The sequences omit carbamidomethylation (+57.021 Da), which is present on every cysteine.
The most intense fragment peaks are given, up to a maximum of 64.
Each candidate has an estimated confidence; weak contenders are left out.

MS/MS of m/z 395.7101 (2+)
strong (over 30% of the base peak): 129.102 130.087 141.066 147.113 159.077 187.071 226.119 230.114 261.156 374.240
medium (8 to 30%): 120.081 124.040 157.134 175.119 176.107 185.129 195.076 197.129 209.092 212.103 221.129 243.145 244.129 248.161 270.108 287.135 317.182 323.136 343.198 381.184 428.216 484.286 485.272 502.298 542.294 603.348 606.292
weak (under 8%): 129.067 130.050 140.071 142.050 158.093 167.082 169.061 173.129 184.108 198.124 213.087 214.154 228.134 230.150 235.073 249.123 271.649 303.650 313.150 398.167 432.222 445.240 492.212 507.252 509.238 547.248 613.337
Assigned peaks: y(1)-H2O at 129.10; y(1)-NH3 at 130.09; y(1) at 147.11; a(2) at 159.08; b(2)-H2O at 169.06; b(2) at 187.07; y(2)-H2O at 243.15; y(2)-NH3 at 244.13; y(2) at 261.16; b(3)-H2O at 270.11; int. TQI at 343.20; y(3) at 374.24; b(4)-H2O at 398.17; y(4)-H2O at 484.29; y(4)-NH3 at 485.27; y(4) at 502.30; y(5) at 603.35
Suggested sequence: GETQINK picked at isotope +1 - 0.90; or IAPQSM(ox)K - 0.05
The fragments do not clearly separate these candidates.
Modified residues: none; Elemental formula: C32H56N10O13; Intensity explained: 48%; Observed mass: 789.406 Da (M+1 peak); Order taken from the database: G1-E2

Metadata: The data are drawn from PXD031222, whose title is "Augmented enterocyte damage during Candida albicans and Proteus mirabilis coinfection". Species in the dataset: Candida albicans and Proteus mirabilis HI4320. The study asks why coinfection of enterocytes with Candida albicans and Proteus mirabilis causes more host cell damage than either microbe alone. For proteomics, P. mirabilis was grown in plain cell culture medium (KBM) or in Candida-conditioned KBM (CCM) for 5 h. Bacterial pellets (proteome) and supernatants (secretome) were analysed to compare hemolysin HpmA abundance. Recorded for this sample: strain: HI4320; medium: KBM cell culture medium; treatment: none (unconditioned medium); time: 5 h. The digestion used trypsin. MS instrument: Q Exactive HF.